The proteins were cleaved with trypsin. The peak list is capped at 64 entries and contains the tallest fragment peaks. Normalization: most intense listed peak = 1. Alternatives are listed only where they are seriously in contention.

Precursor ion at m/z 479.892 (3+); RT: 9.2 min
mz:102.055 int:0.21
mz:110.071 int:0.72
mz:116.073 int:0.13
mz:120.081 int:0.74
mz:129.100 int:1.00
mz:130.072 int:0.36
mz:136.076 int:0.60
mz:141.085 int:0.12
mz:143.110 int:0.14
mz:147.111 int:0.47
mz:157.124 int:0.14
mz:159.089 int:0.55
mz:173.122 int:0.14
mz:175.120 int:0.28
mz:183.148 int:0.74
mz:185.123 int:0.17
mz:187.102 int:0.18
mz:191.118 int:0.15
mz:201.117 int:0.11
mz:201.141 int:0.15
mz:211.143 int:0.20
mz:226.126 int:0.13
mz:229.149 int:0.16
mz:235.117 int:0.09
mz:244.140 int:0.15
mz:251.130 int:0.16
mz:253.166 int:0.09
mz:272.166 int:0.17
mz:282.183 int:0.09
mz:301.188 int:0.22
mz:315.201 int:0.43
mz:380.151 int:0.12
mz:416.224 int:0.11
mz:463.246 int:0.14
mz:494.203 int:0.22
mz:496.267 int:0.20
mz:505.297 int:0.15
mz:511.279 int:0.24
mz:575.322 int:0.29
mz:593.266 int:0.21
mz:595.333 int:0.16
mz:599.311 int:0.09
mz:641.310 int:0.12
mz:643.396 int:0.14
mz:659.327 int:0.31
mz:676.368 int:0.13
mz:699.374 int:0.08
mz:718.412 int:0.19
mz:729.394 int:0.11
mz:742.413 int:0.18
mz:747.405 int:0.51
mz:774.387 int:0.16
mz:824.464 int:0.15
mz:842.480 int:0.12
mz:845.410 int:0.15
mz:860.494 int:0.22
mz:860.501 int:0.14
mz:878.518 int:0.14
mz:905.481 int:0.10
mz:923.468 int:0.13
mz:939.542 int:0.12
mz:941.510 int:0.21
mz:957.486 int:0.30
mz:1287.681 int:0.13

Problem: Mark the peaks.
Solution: 110.071 is immonium H; 136.076 is immonium Y; 659.327 is y5; 175.120 is y1; 494.203 is b4; 593.266 is b5; 102.055 is immonium E; 496.267 is y4; 845.410 is y6; 380.151 is b3; 641.310 is y5-H2O

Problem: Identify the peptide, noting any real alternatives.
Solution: [+42.0106]-AHENVWYSHPR
Probability: 0.95

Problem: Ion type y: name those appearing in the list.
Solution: y1, y4, y5 and y6.

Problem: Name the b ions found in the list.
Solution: b3, b4 and b5.

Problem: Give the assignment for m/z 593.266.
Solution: Ion b5 is the peak at m/z 593.266: the first 5 residues (AHENV), charge 1+.

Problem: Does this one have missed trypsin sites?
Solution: No missed sites.